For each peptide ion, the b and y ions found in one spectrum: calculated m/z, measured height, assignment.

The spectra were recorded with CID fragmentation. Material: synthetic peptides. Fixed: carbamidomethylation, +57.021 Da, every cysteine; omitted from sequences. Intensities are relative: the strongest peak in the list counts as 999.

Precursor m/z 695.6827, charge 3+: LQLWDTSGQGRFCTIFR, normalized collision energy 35
pico 218.139 intens. 1 "y3^2"
pico 242.150 intens. 73 "b2"
pico 322.187 intens. 1 "y2"
pico 348.679 intens. 1 "y5^2"
pico 355.234 intens. 40 "b3"
pico 422.213 intens. 2 "y6^2"
pico 435.271 intens. 1 "y3"
pico 500.263 intens. 5 "y7^2"
pico 528.774 intens. 16 "y8^2"
pico 536.319 intens. 3 "y4"
pico 541.313 intens. 18 "b4"
pico 592.803 intens. 11 "y9^2"
pico 621.314 intens. 39 "y10^2"
pico 621.815 intens. 39 "b11^2"
pico 656.340 intens. 15 "b5"
pico 664.830 intens. 31 "y11^2"
pico 715.354 intens. 81 "y12^2"
pico 757.388 intens. 7 "b6"
pico 772.867 intens. 179 "y13^2"
pico 775.364 intens. 2 "b13^2"
pico 825.888 intens. 5 "b14^2"
pico 843.418 intens. 9 "y6"
pico 844.420 intens. 7 "b7"
pico 882.430 intens. 1 "b15^2"
pico 901.441 intens. 2 "b8"
pico 922.449 intens. 999 "y15^2"
pico 986.478 intens. 11 "y16^2"
pico 999.519 intens. 1 "y7"
pico 1029.500 intens. 4 "b9"
pico 1086.521 intens. 1 "b10"

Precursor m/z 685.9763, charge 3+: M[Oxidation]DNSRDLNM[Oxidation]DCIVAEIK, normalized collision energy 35
pico 195.123 intens. 5 "y3^2"
pico 260.197 intens. 310 "y2"
pico 263.070 intens. 108 "b2"
pico 280.176 intens. 19 "y5^2"
pico 336.718 intens. 16 "y6^2"
pico 368.140 intens. 57 "b6^2"
pico 377.113 intens. 115 "b3"
pico 389.239 intens. 158 "y3"
pico 416.733 intens. 137 "y7^2"
pico 424.682 intens. 55 "b7^2"
pico 460.277 intens. 603 "y4"
pico 474.247 intens. 97 "y8^2"
pico 481.703 intens. 176 "b8^2"
pico 547.765 intens. 447 "y9^2"
pico 555.221 intens. 665 "b9^2"
pico 559.345 intens. 999 "y5"
pico 604.786 intens. 627 "y10^2"
pico 612.735 intens. 660 "b10^2"
pico 620.246 intens. 186 "b5"
pico 672.429 intens. 785 "y6"
pico 692.750 intens. 103 "b11^2"
pico 718.842 intens. 105 "y12^2"
pico 735.273 intens. 408 "b6"
pico 749.292 intens. 391 "b12^2"
pico 798.826 intens. 443 "b13^2"
pico 832.460 intens. 783 "y7"
pico 834.345 intens. 374 "b14^2"
pico 840.408 intens. 231 "y14^2"
pico 848.357 intens. 446 "b7"
pico 898.866 intens. 709 "b15^2"
pico 947.487 intens. 920 "y8"
pico 955.408 intens. 470 "b16^2"
pico 962.400 intens. 322 "b8"
pico 1094.522 intens. 200 "y9"
pico 1109.435 intens. 67 "b9"
pico 1208.565 intens. 64 "y10"
pico 1224.462 intens. 93 "b10"
pico 1321.649 intens. 9 "y11"
pico 1384.493 intens. 10 "b11"
pico 1497.577 intens. 11 "b12"
pico 1596.645 intens. 2 "b13"
pico 1793.852 intens. 2 "y15"

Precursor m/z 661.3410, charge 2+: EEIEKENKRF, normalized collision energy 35
pico 259.092 intens. 132 "b2"
pico 322.187 intens. 121 "y2"
pico 347.188 intens. 3 "y5^2"
pico 372.177 intens. 40 "b3"
pico 411.235 intens. 288 "y6^2"
pico 450.282 intens. 147 "y3"
pico 475.756 intens. 154 "y7^2"
pico 501.219 intens. 68 "b4"
pico 532.298 intens. 999 "y8^2"
pico 564.325 intens. 349 "y4"
pico 578.801 intens. 787 "b9^2"
pico 596.820 intens. 313 "y9^2"
pico 629.314 intens. 55 "b5"
pico 693.368 intens. 618 "y5"
pico 758.357 intens. 62 "b6"
pico 821.463 intens. 548 "y6"
pico 872.400 intens. 34 "b7"
pico 950.505 intens. 327 "y7"
pico 1000.495 intens. 47 "b8"
pico 1063.589 intens. 82 "y8"
pico 1156.596 intens. 1 "b9"
pico 1192.632 intens. 1 "y9"

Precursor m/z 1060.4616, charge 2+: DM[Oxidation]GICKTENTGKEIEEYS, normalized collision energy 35
pico 320.091 intens. 26 "b3"
pico 398.156 intens. 12 "y3"
pico 433.175 intens. 34 "b4"
pico 527.198 intens. 22 "y4"
pico 528.248 intens. 6 "y9^2"
pico 533.221 intens. 3 "b9^2"
pico 585.270 intens. 1 "y10^2"
pico 593.206 intens. 49 "b5"
pico 612.255 intens. 5 "b11^2"
pico 640.282 intens. 27 "y5"
pico 676.303 intens. 14 "b12^2"
pico 700.315 intens. 24 "y12^2"
pico 721.301 intens. 43 "b6"
pico 740.824 intens. 49 "b13^2"
pico 769.325 intens. 46 "y6"
pico 797.366 intens. 90 "b14^2"
pico 822.348 intens. 80 "b7"
pico 844.378 intens. 90 "y14^2"
pico 861.887 intens. 143 "b15^2"
pico 897.420 intens. 56 "y7"
pico 900.920 intens. 32 "y15^2"
pico 926.409 intens. 253 "b16^2"
pico 929.430 intens. 132 "y16^2"
pico 951.391 intens. 220 "b8"
pico 954.441 intens. 106 "y8"
pico 1002.948 intens. 999 "y17^2"
pico 1007.940 intens. 566 "b17^2"
pico 1065.434 intens. 52 "b9"
pico 1166.482 intens. 107 "b10"
pico 1169.532 intens. 102 "y10"
pico 1223.503 intens. 35 "b11"
pico 1298.575 intens. 51 "y11"
pico 1351.598 intens. 102 "b12"
pico 1399.622 intens. 106 "y12"
pico 1480.641 intens. 41 "b13"
pico 1527.717 intens. 51 "y13"
pico 1593.725 intens. 71 "b14"
pico 1687.748 intens. 62 "y14"
pico 1722.767 intens. 14 "b15"
pico 1800.832 intens. 5 "y15"
pico 1851.810 intens. 3 "b16"
pico 1857.854 intens. 4 "y16"

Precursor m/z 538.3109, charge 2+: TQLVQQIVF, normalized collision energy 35
pico 166.086 intens. 363 "y1"
pico 230.114 intens. 18 "b2"
pico 265.155 intens. 233 "y2"
pico 343.198 intens. 34 "b3"
pico 378.239 intens. 121 "y3"
pico 442.266 intens. 325 "b4"
pico 506.297 intens. 289 "y4"
pico 570.325 intens. 237 "b5"
pico 634.356 intens. 267 "y5"
pico 698.383 intens. 190 "b6"
pico 733.424 intens. 53 "y6"
pico 811.467 intens. 728 "b7"
pico 846.508 intens. 12 "y7"
pico 910.536 intens. 999 "b8"
pico 974.567 intens. 5 "y8"

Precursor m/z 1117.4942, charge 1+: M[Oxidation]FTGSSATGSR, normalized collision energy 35
pico 396.159 intens. 100 "b3"
pico 420.220 intens. 144 "y4"
pico 491.257 intens. 310 "y5"
pico 540.212 intens. 91 "b5"
pico 578.289 intens. 402 "y6"
pico 665.321 intens. 437 "y7"
pico 698.281 intens. 188 "b7"
pico 722.343 intens. 457 "y8"
pico 823.390 intens. 973 "y9"
pico 856.351 intens. 166 "b9"
pico 943.383 intens. 999 "b10"
pico 970.459 intens. 233 "y10"

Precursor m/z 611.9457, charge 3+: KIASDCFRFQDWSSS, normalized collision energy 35
pico 193.082 intens. 33 "y2"
pico 242.186 intens. 10 "b2"
pico 258.145 intens. 2 "b5^2"
pico 280.114 intens. 36 "y3"
pico 313.223 intens. 5 "b3"
pico 338.160 intens. 4 "b6^2"
pico 400.255 intens. 3 "b4"
pico 466.193 intens. 44 "y4"
pico 489.745 intens. 42 "b8^2"
pico 515.282 intens. 27 "b5"
pico 563.279 intens. 33 "b9^2"
pico 580.262 intens. 25 "y9^2"
pico 581.220 intens. 58 "y5"
pico 627.308 intens. 160 "b10^2"
pico 660.277 intens. 9 "y10^2"
pico 675.313 intens. 12 "b6"
pico 684.822 intens. 190 "b11^2"
pico 709.279 intens. 10 "y6"
pico 761.307 intens. 14 "y12^2"
pico 777.862 intens. 678 "b12^2"
pico 796.825 intens. 27 "y13^2"
pico 821.378 intens. 999 "b13^2"
pico 822.381 intens. 371 "b7"
pico 853.367 intens. 38 "y14^2"
pico 856.347 intens. 152 "y7"
pico 864.894 intens. 827 "b14^2"
pico 978.483 intens. 2 "b8"
pico 1012.448 intens. 6 "y8"
pico 1125.551 intens. 1 "b9"
pico 1159.517 intens. 1 "y9"

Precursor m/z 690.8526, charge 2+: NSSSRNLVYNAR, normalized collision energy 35
pico 202.082 intens. 61 "b2"
pico 246.156 intens. 392 "y2"
pico 289.114 intens. 26 "b3"
pico 360.199 intens. 226 "y3"
pico 368.211 intens. 19 "y6^2"
pico 376.146 intens. 21 "b4"
pico 380.191 intens. 50 "b7^2"
pico 425.233 intens. 31 "y7^2"
pico 429.725 intens. 8 "b8^2"
pico 503.283 intens. 92 "y8^2"
pico 511.257 intens. 20 "b9^2"
pico 523.262 intens. 923 "y4"
pico 532.247 intens. 275 "b5"
pico 546.799 intens. 258 "y9^2"
pico 568.278 intens. 43 "b10^2"
pico 590.315 intens. 324 "y10^2"
pico 603.797 intens. 181 "b11^2"
pico 622.331 intens. 740 "y5"
pico 633.831 intens. 225 "y11^2"
pico 646.290 intens. 338 "b6"
pico 735.415 intens. 431 "y6"
pico 759.374 intens. 245 "b7"
pico 849.458 intens. 836 "y7"
pico 858.443 intens. 999 "b8"
pico 1005.559 intens. 57 "y8"
pico 1021.506 intens. 575 "b9"
pico 1092.591 intens. 26 "y9"
pico 1135.549 intens. 340 "b10"
pico 1179.623 intens. 170 "y10"
pico 1206.586 intens. 534 "b11"
pico 1266.655 intens. 5 "y11"

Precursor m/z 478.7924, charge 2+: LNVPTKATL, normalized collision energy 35
pico 216.644 intens. 1 "y4^2"
pico 228.134 intens. 497 "b2"
pico 233.150 intens. 28 "y2"
pico 304.187 intens. 8 "y3"
pico 315.695 intens. 14 "y6^2"
pico 327.203 intens. 511 "b3"
pico 365.229 intens. 41 "y7^2"
pico 413.245 intens. 155 "b8^2"
pico 422.250 intens. 48 "y8^2"
pico 424.255 intens. 16 "b4"
pico 432.282 intens. 16 "y4"
pico 525.303 intens. 6 "b5"
pico 533.329 intens. 24 "y5"
pico 630.382 intens. 999 "y6"
pico 653.398 intens. 19 "b6"
pico 724.435 intens. 43 "b7"
pico 729.451 intens. 206 "y7"
pico 825.483 intens. 125 "b8"
pico 843.493 intens. 15 "y8"

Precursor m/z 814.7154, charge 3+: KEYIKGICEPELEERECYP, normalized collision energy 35
pico 258.145 intens. 17 "b2"
pico 279.134 intens. 40 "y2"
pico 360.208 intens. 7 "b6^2"
pico 421.208 intens. 27 "b3"
pico 427.179 intens. 12 "y6^2"
pico 439.165 intens. 9 "y3"
pico 534.292 intens. 51 "b4"
pico 548.242 intens. 12 "y8^2"
pico 561.287 intens. 29 "b9^2"
pico 568.207 intens. 16 "y4"
pico 612.764 intens. 31 "y9^2"
pico 661.290 intens. 63 "y10^2"
pico 662.387 intens. 69 "b5"
pico 674.334 intens. 76 "b11^2"
pico 719.409 intens. 46 "b6"
pico 724.308 intens. 85 "y5"
pico 725.811 intens. 63 "y11^2"
pico 730.876 intens. 88 "b12^2"
pico 795.398 intens. 182 "b13^2"
pico 805.827 intens. 566 "y12^2"
pico 832.493 intens. 48 "b7"
pico 853.351 intens. 66 "y6"
pico 862.369 intens. 27 "y13^2"
pico 890.879 intens. 33 "y14^2"
pico 937.969 intens. 37 "b15^2"
pico 954.927 intens. 42 "y15^2"
pico 982.393 intens. 100 "y7"
pico 992.523 intens. 20 "b8"
pico 1002.491 intens. 115 "b16^2"
pico 1011.469 intens. 56 "y16^2"
pico 1082.506 intens. 425 "b17^2"
pico 1093.001 intens. 104 "y17^2"
pico 1095.478 intens. 55 "y8"
pico 1121.566 intens. 96 "b9"
pico 1157.522 intens. 281 "y18^2"
pico 1164.038 intens. 999 "b18^2"
pico 1218.619 intens. 6 "b10"
pico 1224.520 intens. 21 "y9"
pico 1321.573 intens. 59 "y10"
pico 1347.661 intens. 8 "b11"
pico 1450.615 intens. 16 "y11"
pico 1460.745 intens. 1 "b12"
pico 1589.788 intens. 2 "b13"
pico 1610.646 intens. 1 "y12"
pico 1780.752 intens. 1 "y14"
pico 1908.847 intens. 2 "y15"

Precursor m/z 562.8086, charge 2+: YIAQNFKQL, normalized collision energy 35
pico 260.160 intens. 98 "y2"
pico 268.166 intens. 1 "y4^2"
pico 277.155 intens. 355 "b2"
pico 325.187 intens. 1 "y5^2"
pico 348.192 intens. 88 "b3"
pico 388.255 intens. 151 "y3"
pico 389.216 intens. 24 "y6^2"
pico 424.735 intens. 103 "y7^2"
pico 433.232 intens. 31 "b7^2"
pico 476.250 intens. 71 "b4"
pico 481.277 intens. 20 "y8^2"
pico 497.261 intens. 326 "b8^2"
pico 535.324 intens. 106 "y4"
pico 590.293 intens. 61 "b5"
pico 649.367 intens. 181 "y5"
pico 737.362 intens. 128 "b6"
pico 777.425 intens. 144 "y6"
pico 848.462 intens. 999 "y7"
pico 865.457 intens. 392 "b7"
pico 961.547 intens. 19 "y8"
pico 993.515 intens. 133 "b8"